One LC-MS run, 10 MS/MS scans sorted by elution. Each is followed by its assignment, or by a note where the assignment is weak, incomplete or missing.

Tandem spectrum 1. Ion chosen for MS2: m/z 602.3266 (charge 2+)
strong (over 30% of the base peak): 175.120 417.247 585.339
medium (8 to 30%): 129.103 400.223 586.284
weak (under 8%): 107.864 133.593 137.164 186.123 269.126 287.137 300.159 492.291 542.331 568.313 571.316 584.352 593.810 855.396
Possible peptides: no confident match

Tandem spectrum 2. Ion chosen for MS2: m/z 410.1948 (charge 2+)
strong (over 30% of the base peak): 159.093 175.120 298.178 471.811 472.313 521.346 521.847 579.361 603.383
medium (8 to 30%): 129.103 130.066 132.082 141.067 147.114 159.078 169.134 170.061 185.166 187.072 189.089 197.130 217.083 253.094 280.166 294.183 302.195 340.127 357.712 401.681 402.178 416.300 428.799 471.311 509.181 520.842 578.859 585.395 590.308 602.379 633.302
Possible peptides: unassigned

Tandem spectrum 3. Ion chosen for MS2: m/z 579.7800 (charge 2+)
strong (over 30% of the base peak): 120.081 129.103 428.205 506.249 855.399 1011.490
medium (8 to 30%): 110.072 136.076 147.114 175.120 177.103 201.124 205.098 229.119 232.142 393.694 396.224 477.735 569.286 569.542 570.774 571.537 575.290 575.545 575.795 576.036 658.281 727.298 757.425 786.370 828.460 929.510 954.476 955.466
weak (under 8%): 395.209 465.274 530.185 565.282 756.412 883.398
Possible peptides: no peptide assigned

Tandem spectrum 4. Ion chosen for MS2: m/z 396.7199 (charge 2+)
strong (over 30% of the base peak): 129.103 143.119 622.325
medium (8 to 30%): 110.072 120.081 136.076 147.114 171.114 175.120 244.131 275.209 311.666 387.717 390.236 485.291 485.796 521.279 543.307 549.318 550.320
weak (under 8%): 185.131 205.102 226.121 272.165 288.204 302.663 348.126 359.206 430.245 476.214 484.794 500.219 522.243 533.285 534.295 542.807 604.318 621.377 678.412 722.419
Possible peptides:
* GLTM[Oxidation]GAVK, probability 0.50
Annotation: 147.114 [y1] | 521.279 [y5] | 622.325 [y6] | 311.666 [y6 2+] | 171.114 [b2] | 272.165 [b3] | 476.214 [b5] | 129.103 [y1-H2O] | 604.318 [y6-H2O] | 302.663 [y6-H2O 2+] | 359.206 [y7-H2O 2+] | 143.119 [a2] | 387.717 [parent-H2O 2+]

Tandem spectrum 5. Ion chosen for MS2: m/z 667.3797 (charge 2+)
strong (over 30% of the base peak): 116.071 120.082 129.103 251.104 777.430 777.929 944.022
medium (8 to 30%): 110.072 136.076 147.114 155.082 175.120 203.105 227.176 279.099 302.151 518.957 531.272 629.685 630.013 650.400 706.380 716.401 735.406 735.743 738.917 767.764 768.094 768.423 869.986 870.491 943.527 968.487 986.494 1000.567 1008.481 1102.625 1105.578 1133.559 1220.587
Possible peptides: no confident match

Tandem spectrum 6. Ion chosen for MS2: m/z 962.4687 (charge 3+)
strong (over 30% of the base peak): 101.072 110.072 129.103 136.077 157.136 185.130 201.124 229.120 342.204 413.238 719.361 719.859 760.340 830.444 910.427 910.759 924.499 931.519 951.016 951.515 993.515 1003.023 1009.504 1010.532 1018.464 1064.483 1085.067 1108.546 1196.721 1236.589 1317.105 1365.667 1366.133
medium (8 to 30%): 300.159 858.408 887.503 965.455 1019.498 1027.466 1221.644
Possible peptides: no reliable match

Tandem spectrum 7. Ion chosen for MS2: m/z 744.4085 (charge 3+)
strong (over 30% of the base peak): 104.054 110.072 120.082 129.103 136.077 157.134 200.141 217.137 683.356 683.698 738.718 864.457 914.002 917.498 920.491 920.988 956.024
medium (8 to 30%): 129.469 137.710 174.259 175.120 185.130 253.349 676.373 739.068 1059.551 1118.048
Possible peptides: unidentified

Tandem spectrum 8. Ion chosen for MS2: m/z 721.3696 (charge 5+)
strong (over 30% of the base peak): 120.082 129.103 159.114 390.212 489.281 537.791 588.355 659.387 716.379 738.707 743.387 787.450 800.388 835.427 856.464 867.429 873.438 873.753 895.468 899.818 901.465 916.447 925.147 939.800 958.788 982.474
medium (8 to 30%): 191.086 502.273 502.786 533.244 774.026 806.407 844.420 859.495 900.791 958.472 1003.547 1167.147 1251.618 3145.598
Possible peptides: unidentified

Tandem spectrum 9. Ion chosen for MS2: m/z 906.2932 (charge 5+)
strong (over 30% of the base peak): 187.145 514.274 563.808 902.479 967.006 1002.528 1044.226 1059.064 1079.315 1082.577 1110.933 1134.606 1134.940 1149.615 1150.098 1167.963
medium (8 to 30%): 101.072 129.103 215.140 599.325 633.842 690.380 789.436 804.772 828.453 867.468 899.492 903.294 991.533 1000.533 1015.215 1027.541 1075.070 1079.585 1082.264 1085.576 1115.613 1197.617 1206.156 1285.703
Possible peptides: no reliable match

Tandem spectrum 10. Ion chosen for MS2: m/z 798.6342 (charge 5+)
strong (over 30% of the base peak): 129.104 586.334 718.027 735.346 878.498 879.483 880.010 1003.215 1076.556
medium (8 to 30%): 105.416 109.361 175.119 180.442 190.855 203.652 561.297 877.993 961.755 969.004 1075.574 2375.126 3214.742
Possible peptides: unidentified

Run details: organism=Acididesulfobacillus acetoxydans. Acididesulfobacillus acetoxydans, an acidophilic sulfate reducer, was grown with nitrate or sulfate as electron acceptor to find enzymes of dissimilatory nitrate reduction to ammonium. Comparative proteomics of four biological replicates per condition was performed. Experimental condition: strain: DSM 29876; material: cells; medium: anoxic basal medium with glycerol and yeast extract; time: mid-exponential phase; treatment: nitrate as electron acceptor (20 mM nitrate). Peptides were produced with trypsin as the protease. Recorded with HCD fragmentation (instrument: Orbitrap Exploris 480).